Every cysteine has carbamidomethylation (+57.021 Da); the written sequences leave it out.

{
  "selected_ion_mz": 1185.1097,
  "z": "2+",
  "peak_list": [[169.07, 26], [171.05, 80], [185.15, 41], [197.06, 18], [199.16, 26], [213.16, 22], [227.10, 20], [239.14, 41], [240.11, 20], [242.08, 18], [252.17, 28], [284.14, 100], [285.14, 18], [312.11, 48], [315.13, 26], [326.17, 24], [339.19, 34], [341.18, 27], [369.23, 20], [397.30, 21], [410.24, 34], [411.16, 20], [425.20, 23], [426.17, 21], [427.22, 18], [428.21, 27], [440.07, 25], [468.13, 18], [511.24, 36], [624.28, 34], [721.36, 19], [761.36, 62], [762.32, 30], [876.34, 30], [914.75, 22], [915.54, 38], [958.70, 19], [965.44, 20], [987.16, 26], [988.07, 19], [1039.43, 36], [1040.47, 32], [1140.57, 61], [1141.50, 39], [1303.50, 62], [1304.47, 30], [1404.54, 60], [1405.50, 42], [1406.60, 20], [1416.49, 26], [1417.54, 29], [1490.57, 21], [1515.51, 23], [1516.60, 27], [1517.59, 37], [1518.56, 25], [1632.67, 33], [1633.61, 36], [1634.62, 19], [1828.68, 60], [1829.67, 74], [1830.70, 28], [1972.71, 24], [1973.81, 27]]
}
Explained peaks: b3 284.14; b2 171.05; y16 isotope 1829.67; y7 761.36; y11 1303.50; y10 1140.57; y12 1404.54; y16 1828.68; y12 isotope 1405.50; y10 isotope 1141.50; y13 1517.59; y9 1039.43; y5 511.24; y14 isotope 1633.61; y3 339.19; y6 624.28; y14 1632.67; y11 isotope 1304.47; y8 876.34; y7 isotope 762.32; y2 252.17; y18++ 987.16; y13 isotope 1518.56; y16++ 914.75; b4 397.30; a4 369.23; b10 965.44; y17++ or b18++ 958.70
Best match: VALIGSPVDLTYTYDHLGDSPK(+8.01)
Confidence: 0.99
Formula: C101[13C]6H165N23[15N]2O35
Calculated monoisotopic mass: 2368.2042 Da
Mass error: +0.3 ppm
Intensity explained: 56%
Bond coverage: 16 of 21
Organism: Homo sapiens
Measured neutral mass: 2368.205 Da
Order not fixed by the main ion series: V1-A2, G5-S6, P7-V8, G18-D19, P21-K22

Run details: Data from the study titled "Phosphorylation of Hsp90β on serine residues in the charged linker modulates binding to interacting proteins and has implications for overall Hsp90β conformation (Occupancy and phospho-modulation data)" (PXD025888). organism=Homo sapiens. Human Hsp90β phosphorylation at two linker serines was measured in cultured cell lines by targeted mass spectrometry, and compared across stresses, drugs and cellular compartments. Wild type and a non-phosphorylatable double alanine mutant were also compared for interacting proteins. Source instrument: Orbitrap Fusion. Fragment m/z values are accurate only to about 0.5.